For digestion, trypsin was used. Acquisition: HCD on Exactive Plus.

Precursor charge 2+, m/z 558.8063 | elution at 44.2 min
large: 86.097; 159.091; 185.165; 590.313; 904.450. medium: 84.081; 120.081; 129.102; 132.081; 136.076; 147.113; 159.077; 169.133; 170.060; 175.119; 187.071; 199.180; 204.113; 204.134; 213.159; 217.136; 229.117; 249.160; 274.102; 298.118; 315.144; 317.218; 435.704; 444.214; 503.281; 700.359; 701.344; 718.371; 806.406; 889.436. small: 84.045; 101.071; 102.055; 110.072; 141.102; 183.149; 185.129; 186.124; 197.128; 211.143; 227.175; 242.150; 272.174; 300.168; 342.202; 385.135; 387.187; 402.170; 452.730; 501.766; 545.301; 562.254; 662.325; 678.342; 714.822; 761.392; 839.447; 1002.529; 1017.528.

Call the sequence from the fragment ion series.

A precursor at m/z 558.8063 with charge 2+ means a neutral mass of 1115.598 Da.

We read the y series from the C-terminus, starting from water plus a proton (19.018):
y1 147.113: +128.095 = K
y2 204.134: +57.021 = G
y3 317.218: +113.084 = L/I
y 503.281: +186.063 = a gap that may be W, or A + D, or E + G (this step gives no order)
y 590.313: +87.032 = S
y 718.371: +128.058 = Q
y 904.450: +186.079 = W
y 1017.528: +113.078 = L/I
Last y ion to whole peptide (MH+): 99.08 = V

Combined: VLWQS(186.063 Da)LGK. These steps give only the mass of each gap. L stands for leucine or isoleucine, which have the same mass.

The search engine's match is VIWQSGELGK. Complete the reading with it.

Gap 186.063 -> GE (186.064)
The peptide's calculated mass is 1115.598 Da.

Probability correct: 0.99
Marked peaks: 84.045 [E-H2O immonium]; 84.081 [K-NH3 immonium]; 86.097 [L/I immonium]; 101.071 [Q immonium]; 102.055 [E immonium]; 129.102 [y1-H2O]; 147.113 [y1]; 159.077 [internal GE-CO]; 159.091 [W immonium]; 185.165 [a2]; 186.124 [y2-H2O]; 187.071 [internal GE]; 204.134 [y2]; 213.159 [b2]; 272.174 [internal IW-CO]; 274.102 [internal SGE]; 300.168 [internal IW]; 315.144 [internal WQ]; 317.218 [y3]; 387.187 [internal SGEL]; 444.214 [y8-NH3++]; 452.730 [y8++]; 503.281 [y5]; 590.313 [y6]; 700.359 [y7-H2O]; 701.344 [y7-NH3]; 718.371 [y7]; 904.450 [y8]; 1017.528 [y9]